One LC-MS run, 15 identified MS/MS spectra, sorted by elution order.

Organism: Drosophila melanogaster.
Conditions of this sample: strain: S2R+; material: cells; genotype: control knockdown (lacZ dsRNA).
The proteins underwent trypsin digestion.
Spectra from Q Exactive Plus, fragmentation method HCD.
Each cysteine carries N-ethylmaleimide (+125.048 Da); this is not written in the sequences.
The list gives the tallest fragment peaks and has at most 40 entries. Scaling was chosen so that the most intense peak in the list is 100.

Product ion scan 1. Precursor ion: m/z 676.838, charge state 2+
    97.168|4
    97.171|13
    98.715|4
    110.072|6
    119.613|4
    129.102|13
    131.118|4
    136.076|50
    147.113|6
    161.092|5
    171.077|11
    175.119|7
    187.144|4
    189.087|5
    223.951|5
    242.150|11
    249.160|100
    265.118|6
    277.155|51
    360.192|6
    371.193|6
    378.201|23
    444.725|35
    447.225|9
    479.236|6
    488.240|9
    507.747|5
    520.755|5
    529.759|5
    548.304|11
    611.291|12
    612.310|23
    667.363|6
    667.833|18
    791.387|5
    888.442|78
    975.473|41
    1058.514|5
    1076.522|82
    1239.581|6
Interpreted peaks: 147.113 y_1 | 548.304 y_6 | 791.387 y_8 | 888.442 y_9 | 444.725 y_9²⁺ | 488.240 y_10²⁺ | 1076.522 y_11 | 1239.581 y_12 | 277.155 b_2 | 378.201 b_3 | 975.473 b_9 | 129.102 y_1-H2O | 479.236 y_10-H2O²⁺ | 1058.514 y_11-H2O | 529.759 y_11-H2O²⁺ | 611.291 y_12-H2O²⁺ | 360.192 b_3-H2O | 447.225 b_4-H2O | 249.160 a_2 | 667.833 precursor-H2O²⁺ | 161.092 int(TS-CO) | 171.077 int(TS-H2O) | 189.087 int(TS) | 265.118 int(YT) | 136.076 imm. Y
Ranking:
1. LYTSPNEGLSGSK - 99%
Matched intensity: 85%
Measured neutral mass: 1351.661 Da

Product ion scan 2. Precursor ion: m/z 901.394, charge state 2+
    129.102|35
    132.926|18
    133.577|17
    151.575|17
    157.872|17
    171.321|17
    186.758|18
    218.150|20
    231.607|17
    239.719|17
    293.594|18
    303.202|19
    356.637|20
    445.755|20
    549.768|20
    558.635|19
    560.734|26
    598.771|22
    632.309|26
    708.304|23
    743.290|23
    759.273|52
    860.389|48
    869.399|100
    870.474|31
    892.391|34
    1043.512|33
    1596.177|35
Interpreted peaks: 218.150 y_2 | 632.309 y_5 | 1043.512 y_10 | 759.273 b_7 | 743.290 b_14²⁺ | 129.102 y_1-H2O | 869.399 precursor-CH4SO²⁺ | 892.391 precursor-H2O²⁺
Ranking:
1. SNM[+15.9949]GHSEPASGVCSVAK - 90%
Matched intensity: 42%
Measured neutral mass: 1800.773 Da

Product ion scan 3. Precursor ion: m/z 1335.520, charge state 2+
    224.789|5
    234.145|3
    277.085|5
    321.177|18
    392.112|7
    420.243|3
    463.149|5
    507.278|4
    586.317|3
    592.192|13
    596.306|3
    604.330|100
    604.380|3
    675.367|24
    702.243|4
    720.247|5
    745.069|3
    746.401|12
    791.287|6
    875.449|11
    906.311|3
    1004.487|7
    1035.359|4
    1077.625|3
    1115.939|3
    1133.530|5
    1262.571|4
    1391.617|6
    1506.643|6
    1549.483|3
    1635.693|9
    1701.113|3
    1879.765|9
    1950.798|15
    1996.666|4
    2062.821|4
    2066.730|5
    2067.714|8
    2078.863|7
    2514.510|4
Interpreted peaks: 234.145 y_2 | 321.177 y_3 | 420.243 y_4 | 507.278 y_5 | 604.330 y_6 | 675.367 y_7 | 746.401 y_8 | 875.449 y_9 | 1004.487 y_10 | 1133.530 y_11 | 1262.571 y_12 | 1391.617 y_13 | 1506.643 y_14 | 1635.693 y_15 | 1879.765 y_17 | 1950.798 y_18 | 2078.863 y_19 | 277.085 b_2 | 392.112 b_3 | 463.149 b_4 | 592.192 b_5 | 720.247 b_6 | 791.287 b_7 | 906.311 b_8 | 1035.359 b_9 | 2066.730 b_18 | 586.317 y_6-H2O | 702.243 b_6-H2O
Ranking:
1. M[+15.9949]EDAEQADEEDEEEEEAAPSVSSK - 99%
Matched intensity: 87%
Measured neutral mass: 2669.025 Da

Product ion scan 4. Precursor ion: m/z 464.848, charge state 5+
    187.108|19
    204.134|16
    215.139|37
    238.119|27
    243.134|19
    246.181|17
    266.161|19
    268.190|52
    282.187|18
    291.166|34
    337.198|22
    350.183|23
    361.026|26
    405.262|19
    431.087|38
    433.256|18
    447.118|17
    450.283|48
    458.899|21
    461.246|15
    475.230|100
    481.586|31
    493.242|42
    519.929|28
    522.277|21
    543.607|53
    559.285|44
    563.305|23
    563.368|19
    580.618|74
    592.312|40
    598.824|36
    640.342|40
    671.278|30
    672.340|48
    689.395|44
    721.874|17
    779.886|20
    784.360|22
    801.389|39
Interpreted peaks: 563.305 y_9²⁺ | 598.824 y_10²⁺ | 672.340 y_11²⁺ | 721.874 y_12²⁺ | 481.586 y_12³⁺ | 519.929 y_13³⁺ | 543.607 y_14³⁺ | 266.161 b_2 | 337.198 b_3 | 450.283 b_4 | 563.368 b_5 | 282.187 b_5²⁺ | 640.342 y_11-CH4SO²⁺ | 433.256 b_4-NH3 | 461.246 precursor-H2O⁵⁺
Ranking:
1. KHALLEADVM[+15.9949]AHQDRIESIK - 99%
Matched intensity: 34%
Measured neutral mass: 2319.204 Da

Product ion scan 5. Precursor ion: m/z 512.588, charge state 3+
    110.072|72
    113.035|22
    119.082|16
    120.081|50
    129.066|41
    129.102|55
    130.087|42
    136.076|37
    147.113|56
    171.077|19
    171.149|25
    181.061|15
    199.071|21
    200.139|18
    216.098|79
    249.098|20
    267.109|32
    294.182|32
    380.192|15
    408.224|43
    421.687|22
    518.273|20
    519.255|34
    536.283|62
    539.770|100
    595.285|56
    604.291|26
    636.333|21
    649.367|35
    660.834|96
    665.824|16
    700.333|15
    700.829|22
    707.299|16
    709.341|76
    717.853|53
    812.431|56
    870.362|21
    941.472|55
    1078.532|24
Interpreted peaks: 147.113 y_1 | 294.182 y_2 | 408.224 y_3 | 536.283 y_4 | 649.367 y_5 | 812.431 y_6 | 941.472 y_7 | 1078.532 y_8 | 539.770 y_8²⁺ | 604.291 y_9²⁺ | 660.834 y_10²⁺ | 717.853 y_11²⁺ | 216.098 b_2 | 595.285 b_5 | 129.102 y_1-H2O | 130.087 y_1-NH3 | 518.273 y_4-H2O | 519.255 y_4-NH3 | 709.341 y_11-NH3²⁺ | 199.071 b_2-NH3 | 707.299 b_6-NH3 | 870.362 b_7-NH3 | 249.098 int(EH-H2O) | 267.109 int(EH) | 380.192 int(LEH) | 110.072 imm. H | 120.081 imm. F | 136.076 imm. Y
Ranking:
1. TNLEHEYIQNFK - 99%
Matched intensity: 84%
Measured neutral mass: 1534.742 Da

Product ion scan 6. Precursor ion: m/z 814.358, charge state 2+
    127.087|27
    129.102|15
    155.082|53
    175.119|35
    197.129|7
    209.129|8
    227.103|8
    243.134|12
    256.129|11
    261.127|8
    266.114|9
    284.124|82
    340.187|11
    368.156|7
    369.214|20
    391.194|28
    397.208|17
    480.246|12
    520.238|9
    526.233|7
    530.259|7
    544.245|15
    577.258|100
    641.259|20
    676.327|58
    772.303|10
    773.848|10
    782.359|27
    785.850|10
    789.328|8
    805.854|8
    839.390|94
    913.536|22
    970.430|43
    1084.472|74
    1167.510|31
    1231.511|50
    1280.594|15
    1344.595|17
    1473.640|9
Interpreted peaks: 175.119 y_1 | 391.194 y_3 | 520.238 y_4 | 577.258 y_5 | 676.327 y_6 | 839.390 y_7 | 970.430 y_8 | 1084.472 y_9 | 1231.511 y_10 | 1344.595 y_11 | 1473.640 y_12 | 785.850 y_13²⁺ | 155.082 b_2 | 284.124 b_3 | 397.208 b_4 | 544.245 b_5 | 789.328 b_7 | 1167.510 y_10-CH4SO | 1280.594 y_11-CH4SO | 266.114 b_3-H2O | 480.246 b_5-CH4SO | 526.233 b_5-H2O | 641.259 b_6-NH3 | 772.303 b_7-NH3 | 127.087 a_2 | 256.129 a_3 | 369.214 a_4 | 782.359 precursor-CH4SO²⁺ | 805.854 precursor-NH3²⁺ | 227.103 int(PE) | 243.134 int(EL) | 261.127 int(LM[+15.9949]) | 340.187 int(PEL)
Ranking:
1. GPELM[+15.9949]NMYVGESER - 99%
Matched intensity: 93%
Measured neutral mass: 1626.701 Da

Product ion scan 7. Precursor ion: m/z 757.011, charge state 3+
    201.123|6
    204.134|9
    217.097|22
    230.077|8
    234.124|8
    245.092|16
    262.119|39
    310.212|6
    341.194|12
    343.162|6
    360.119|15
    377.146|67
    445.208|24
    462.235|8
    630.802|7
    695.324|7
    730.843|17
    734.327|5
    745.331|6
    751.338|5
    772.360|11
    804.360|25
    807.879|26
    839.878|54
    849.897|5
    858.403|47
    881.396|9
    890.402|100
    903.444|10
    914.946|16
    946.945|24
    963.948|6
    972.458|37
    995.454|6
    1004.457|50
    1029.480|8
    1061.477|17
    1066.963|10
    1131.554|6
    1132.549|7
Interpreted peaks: 204.134 y_2 | 341.194 y_3 | 903.444 y_7 | 1131.554 y_9 | 630.802 y_10²⁺ | 695.324 y_11²⁺ | 730.843 y_12²⁺ | 804.360 y_13²⁺ | 839.878 y_14²⁺ | 890.402 y_15²⁺ | 946.945 y_16²⁺ | 1004.457 y_17²⁺ | 1061.477 y_18²⁺ | 262.119 b_2 | 377.146 b_3 | 772.360 y_13-CH4SO²⁺ | 807.879 y_14-CH4SO²⁺ | 858.403 y_15-CH4SO²⁺ | 881.396 y_15-H2O²⁺ | 914.946 y_16-CH4SO²⁺ | 972.458 y_17-CH4SO²⁺ | 995.454 y_17-H2O²⁺ | 1029.480 y_18-CH4SO²⁺ | 245.092 b_2-NH3 | 360.119 b_3-NH3 | 234.124 a_2 | 751.338 precursor-NH3³⁺ | 230.077 int(ND) | 343.162 int(NDL) | 1132.549 y_9 iso1
Ranking:
1. FNDLTAM[+15.9949]AEELDRENYHGK - 99%
Matched intensity: 87%
Measured neutral mass: 2268.011 Da

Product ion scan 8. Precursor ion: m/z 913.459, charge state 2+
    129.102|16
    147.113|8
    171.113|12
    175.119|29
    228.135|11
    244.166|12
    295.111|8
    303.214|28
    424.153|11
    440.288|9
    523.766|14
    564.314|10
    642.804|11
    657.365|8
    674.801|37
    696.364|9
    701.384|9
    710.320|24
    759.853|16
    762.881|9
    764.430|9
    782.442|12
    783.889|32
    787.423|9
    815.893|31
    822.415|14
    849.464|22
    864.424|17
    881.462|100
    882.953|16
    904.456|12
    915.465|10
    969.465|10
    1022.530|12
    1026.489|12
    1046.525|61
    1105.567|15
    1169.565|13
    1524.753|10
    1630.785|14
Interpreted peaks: 175.119 y_1 | 303.214 y_2 | 822.415 y_7 | 1022.530 y_9 | 1169.565 y_10 | 1524.753 y_14 | 762.881 y_14²⁺ | 657.365 b_7 | 1105.567 b_11 | 881.462 precursor-CH4SO²⁺ | 904.456 precursor-H2O²⁺ | 228.135 int(IGG)
Ranking:
1. STIGGQIM[+15.9949]SLTGM[+15.9949]VDKR - 90%
Matched intensity: 36%
Measured neutral mass: 1824.903 Da

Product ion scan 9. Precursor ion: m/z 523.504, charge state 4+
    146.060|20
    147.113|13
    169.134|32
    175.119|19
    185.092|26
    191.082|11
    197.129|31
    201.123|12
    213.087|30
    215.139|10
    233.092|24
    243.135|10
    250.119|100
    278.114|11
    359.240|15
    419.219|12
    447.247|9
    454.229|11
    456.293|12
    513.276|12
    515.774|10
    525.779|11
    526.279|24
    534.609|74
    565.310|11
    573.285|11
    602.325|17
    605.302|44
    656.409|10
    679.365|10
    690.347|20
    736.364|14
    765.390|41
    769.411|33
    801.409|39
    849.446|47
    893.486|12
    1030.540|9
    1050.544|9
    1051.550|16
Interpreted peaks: 175.119 y_1 | 359.240 y_3 | 602.325 y_6 | 765.390 y_7 | 893.486 y_8 | 447.247 y_8²⁺ | 1030.540 y_9 | 515.774 y_9²⁺ | 565.310 y_10²⁺ | 679.365 y_12²⁺ | 801.409 y_14²⁺ | 534.609 y_14³⁺ | 605.302 y_16³⁺ | 454.229 y_16⁴⁺ | 278.114 b_2 | 769.411 y_14-CH4SO²⁺ | 250.119 a_2 | 185.092 int(PD-CO) | 213.087 int(PD)
Ranking:
1. NYPDPM[+15.9949]EVVHKYGADALR - 99%
Matched intensity: 59%
Measured neutral mass: 2089.987 Da

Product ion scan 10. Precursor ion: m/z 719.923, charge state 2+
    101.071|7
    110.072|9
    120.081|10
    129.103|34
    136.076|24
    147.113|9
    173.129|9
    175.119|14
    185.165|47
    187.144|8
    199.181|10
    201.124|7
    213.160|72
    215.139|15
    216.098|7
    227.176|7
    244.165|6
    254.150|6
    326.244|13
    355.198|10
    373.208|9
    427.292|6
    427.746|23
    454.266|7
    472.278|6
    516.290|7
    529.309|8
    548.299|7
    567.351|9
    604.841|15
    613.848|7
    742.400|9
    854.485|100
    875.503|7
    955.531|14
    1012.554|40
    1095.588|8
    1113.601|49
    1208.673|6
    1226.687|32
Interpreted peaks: 175.119 y_1 | 516.290 y_4 | 854.485 y_7 | 427.746 y_7²⁺ | 955.531 y_8 | 1012.554 y_9 | 1113.601 y_10 | 1226.687 y_11 | 613.848 y_11²⁺ | 213.160 b_2 | 326.244 b_3 | 427.292 b_4 | 1095.588 y_10-H2O | 548.299 y_10-H2O²⁺ | 1208.673 y_11-H2O | 604.841 y_11-H2O²⁺ | 567.351 b_6-H2O | 185.165 a_2 | 187.144 int(LT-CO) | 215.139 int(LT) | 373.208 int(LTGT) | 101.071 imm. Q
Ranking:
1. IVLTGTPLQNNLR - 99%
Matched intensity: 73%
Measured neutral mass: 1437.831 Da

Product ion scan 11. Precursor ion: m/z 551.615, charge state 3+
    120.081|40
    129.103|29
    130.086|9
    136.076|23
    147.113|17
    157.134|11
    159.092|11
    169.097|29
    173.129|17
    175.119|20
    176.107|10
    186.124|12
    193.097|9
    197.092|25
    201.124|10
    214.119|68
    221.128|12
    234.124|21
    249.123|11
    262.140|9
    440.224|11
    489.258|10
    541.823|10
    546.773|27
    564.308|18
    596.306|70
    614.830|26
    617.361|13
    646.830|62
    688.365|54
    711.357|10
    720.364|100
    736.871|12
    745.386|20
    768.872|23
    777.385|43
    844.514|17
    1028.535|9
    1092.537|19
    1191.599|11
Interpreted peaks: 147.113 y_1 | 262.140 y_2 | 489.258 y_8²⁺ | 1092.537 y_9 | 546.773 y_9²⁺ | 1191.599 y_10 | 596.306 y_10²⁺ | 646.830 y_11²⁺ | 720.364 y_12²⁺ | 777.385 y_13²⁺ | 214.119 b_2 | 129.103 y_1-H2O | 130.086 y_1-NH3 | 1028.535 y_9-CH4SO | 564.308 y_10-CH4SO²⁺ | 614.830 y_11-CH4SO²⁺ | 688.365 y_12-CH4SO²⁺ | 711.357 y_12-H2O²⁺ | 745.386 y_13-CH4SO²⁺ | 768.872 y_13-NH3²⁺ | 197.092 b_2-NH3 | 186.124 a_2 | 173.129 int(TV-CO) | 201.124 int(TV) | 221.128 int(FT-CO) | 249.123 int(FT) | 120.081 imm. F
Ranking:
1. VNFTVDEIRGLM[+15.9949]DK - 99%
Matched intensity: 80%
Measured neutral mass: 1651.823 Da

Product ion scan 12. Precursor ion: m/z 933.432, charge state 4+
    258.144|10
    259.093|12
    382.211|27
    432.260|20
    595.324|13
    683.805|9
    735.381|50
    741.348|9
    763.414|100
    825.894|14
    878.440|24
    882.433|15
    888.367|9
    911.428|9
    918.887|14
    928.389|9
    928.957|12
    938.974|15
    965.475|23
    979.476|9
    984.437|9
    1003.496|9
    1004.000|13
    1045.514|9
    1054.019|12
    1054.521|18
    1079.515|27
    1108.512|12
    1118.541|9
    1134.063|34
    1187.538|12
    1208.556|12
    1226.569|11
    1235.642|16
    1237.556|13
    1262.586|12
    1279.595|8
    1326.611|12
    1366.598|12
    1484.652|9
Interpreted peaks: 432.260 y_3 | 595.324 y_4 | 763.414 y_6 | 382.211 y_6²⁺ | 878.440 y_7 | 965.475 y_8 | 1079.515 y_9 | 1208.556 y_10 | 1279.595 y_11 | 825.894 y_14²⁺ | 882.433 y_15²⁺ | 938.974 y_16²⁺ | 1003.496 y_17²⁺ | 1054.019 y_18²⁺ | 1118.541 y_19²⁺ | 1187.538 y_30³⁺ | 258.144 b_3 | 979.476 b_9 | 1108.512 b_10 | 1237.556 b_11 | 1366.598 b_12 | 683.805 b_12²⁺ | 984.437 b_17²⁺ | 1226.569 b_21²⁺ | 1326.611 b_23²⁺ | 1484.652 b_26²⁺ | 1045.514 y_18-NH3²⁺ | 918.887 b_16-H2O²⁺ | 259.093 int(EE) | 1004.000 y_17²⁺ iso1 | 1054.521 y_18²⁺ iso1
Ranking:
1. VASYATKEEEEEEETEIIKQDAENSDPAYWVK - 99%
Matched intensity: 76%
Measured neutral mass: 3729.699 Da

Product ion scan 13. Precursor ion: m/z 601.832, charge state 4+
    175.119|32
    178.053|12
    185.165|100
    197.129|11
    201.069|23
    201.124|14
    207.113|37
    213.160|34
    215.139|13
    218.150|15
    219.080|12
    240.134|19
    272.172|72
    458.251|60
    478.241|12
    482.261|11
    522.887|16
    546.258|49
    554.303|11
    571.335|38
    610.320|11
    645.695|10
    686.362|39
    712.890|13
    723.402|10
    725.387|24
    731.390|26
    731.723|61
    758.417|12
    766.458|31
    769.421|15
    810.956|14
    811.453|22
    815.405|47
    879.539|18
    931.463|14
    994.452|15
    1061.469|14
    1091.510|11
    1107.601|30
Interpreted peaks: 218.150 y_2 | 766.458 y_7 | 879.539 y_8 | 1107.601 y_9 | 554.303 y_9²⁺ | 712.890 y_12²⁺ | 810.956 y_14²⁺ | 731.390 y_19³⁺ | 213.160 b_2 | 201.124 y_2-NH3 | 482.261 b_9-NH3²⁺ | 185.165 a_2 | 731.723 y_19³⁺ iso1 | 811.453 y_14²⁺ iso1
Ranking:
1. VIEEGQKPVFGICLGHQLLAK - 90%
Matched intensity: 39%
Measured neutral mass: 2403.299 Da

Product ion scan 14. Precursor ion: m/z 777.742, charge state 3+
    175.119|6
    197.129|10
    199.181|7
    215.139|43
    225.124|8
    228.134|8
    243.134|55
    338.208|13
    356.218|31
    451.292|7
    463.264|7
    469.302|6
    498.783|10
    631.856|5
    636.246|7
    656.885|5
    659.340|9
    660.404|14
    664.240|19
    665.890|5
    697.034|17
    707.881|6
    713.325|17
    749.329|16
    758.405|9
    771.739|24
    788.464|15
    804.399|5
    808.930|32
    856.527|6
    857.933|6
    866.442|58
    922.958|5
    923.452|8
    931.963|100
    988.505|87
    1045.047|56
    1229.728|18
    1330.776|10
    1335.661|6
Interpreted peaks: 175.119 y_1 | 660.404 y_6 | 788.464 y_7 | 463.264 y_8²⁺ | 498.783 y_9²⁺ | 707.881 y_12²⁺ | 758.405 y_13²⁺ | 808.930 y_14²⁺ | 866.442 y_15²⁺ | 931.963 y_16²⁺ | 988.505 y_17²⁺ | 659.340 y_17³⁺ | 1045.047 y_18²⁺ | 697.034 y_18³⁺ | 243.134 b_2 | 356.218 b_3 | 469.302 b_4 | 1335.661 b_11 | 857.933 y_15-NH3²⁺ | 922.958 y_16-H2O²⁺ | 923.452 y_16-NH3²⁺ | 225.124 b_2-H2O | 338.208 b_3-H2O | 451.292 b_4-H2O | 215.139 a_2 | 771.739 precursor-H2O³⁺
Ranking:
1. ELLLMDTTFRDAHQSLLATR - 99%
Matched intensity: 82%
Measured neutral mass: 2330.204 Da

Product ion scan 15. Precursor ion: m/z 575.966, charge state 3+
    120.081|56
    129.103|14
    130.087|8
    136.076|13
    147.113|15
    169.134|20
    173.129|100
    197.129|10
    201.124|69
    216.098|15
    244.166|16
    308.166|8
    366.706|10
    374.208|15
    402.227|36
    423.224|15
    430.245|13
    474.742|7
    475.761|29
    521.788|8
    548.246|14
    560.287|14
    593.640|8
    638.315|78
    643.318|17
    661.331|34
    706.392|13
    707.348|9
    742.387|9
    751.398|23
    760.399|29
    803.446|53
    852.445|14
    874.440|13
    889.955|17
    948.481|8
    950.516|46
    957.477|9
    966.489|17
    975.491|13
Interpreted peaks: 147.113 y_1 | 423.224 y_3 | 638.315 y_5 | 751.398 y_6 | 852.445 y_7 | 966.489 y_8 | 548.246 b_4 | 661.331 b_5 | 760.399 b_6 | 874.440 b_7 | 975.491 b_8 | 129.103 y_1-H2O | 130.087 y_1-NH3 | 948.481 y_8-H2O | 474.742 y_8-H2O²⁺ | 643.318 b_5-H2O | 742.387 b_6-H2O | 957.477 b_8-H2O | 216.098 int(NT) | 120.081 imm. F
Ranking:
1. EFRDIVNTISQFEK - 99%
Matched intensity: 45%
Measured neutral mass: 1724.876 Da
Probable co-eluting peptide: TVFPYLWPK, charge 2, m/z 575.82; its peaks: 201.124 b_2 | 244.166 y_2 | 430.245 y_3 | 706.392 y_5 | 803.446 y_6 | 950.516 y_7